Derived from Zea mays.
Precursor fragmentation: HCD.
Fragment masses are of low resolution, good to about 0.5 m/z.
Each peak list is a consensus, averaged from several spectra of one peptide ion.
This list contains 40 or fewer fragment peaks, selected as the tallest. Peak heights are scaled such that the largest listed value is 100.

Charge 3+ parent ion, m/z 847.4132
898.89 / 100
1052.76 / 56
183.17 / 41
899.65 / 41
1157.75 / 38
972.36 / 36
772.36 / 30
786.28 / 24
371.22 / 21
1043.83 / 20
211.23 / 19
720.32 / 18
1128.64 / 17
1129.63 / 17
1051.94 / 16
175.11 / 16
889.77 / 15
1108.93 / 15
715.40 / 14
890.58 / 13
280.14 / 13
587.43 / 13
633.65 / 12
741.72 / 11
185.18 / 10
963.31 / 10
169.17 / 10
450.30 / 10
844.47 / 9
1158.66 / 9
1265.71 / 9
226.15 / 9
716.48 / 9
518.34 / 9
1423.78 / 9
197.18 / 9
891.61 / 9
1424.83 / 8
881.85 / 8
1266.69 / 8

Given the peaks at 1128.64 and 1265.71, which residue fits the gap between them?
The gap is 137.07, which matches histidine (H), residue mass 137.06.

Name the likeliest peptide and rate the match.
1. GGIPIC(cam)FPQFGTHGNLEQHGFAR (0.99)

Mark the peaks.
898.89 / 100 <y16++>
1052.76 / 56 <?>
183.17 / 41 <?>
899.65 / 41 <?>
1157.75 / 38 <?>
972.36 / 36 <y17++>
772.36 / 30 <?>
786.28 / 24 <y14++>
371.22 / 21 <?>
1043.83 / 20 <?>
211.23 / 19 <?>
720.32 / 18 <?>
1128.64 / 17 <y10+>
1129.63 / 17 <?>
1051.94 / 16 <y18++>
175.11 / 16 <y1+>
889.77 / 15 <?>
1108.93 / 15 <y19++>
715.40 / 14 <y6+>
890.58 / 13 <?>
280.14 / 13 <?>
587.43 / 13 <y5+>
633.65 / 12 <y11++>
741.72 / 11 <?>
185.18 / 10 <?>
963.31 / 10 <?>
169.17 / 10 <?>
450.30 / 10 <y4+>
844.47 / 9 <y7+>
1158.66 / 9 <?>
1265.71 / 9 <y11+>
226.15 / 9 <?>
716.48 / 9 <?>
518.34 / 9 <?>
1423.78 / 9 <y13+>
197.18 / 9 <y3++>
891.61 / 9 <?>
1424.83 / 8 <y13+ M+1>
881.85 / 8 <?>
1266.69 / 8 <y11+ M+1>

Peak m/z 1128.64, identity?
The peak at m/z 1128.64 is y10+: the last 10 residues (GNLEQHGFAR), charge 1+.

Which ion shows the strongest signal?
The peak at m/z 898.89 belongs to y16++, i.e. the last 16 residues (PQFGTHGNLEQHGFAR), charge 2+.

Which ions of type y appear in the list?
y1, y3, y4, y5, y6, y7, y10, y11, y13, y14, y16, y17, y18 and y19.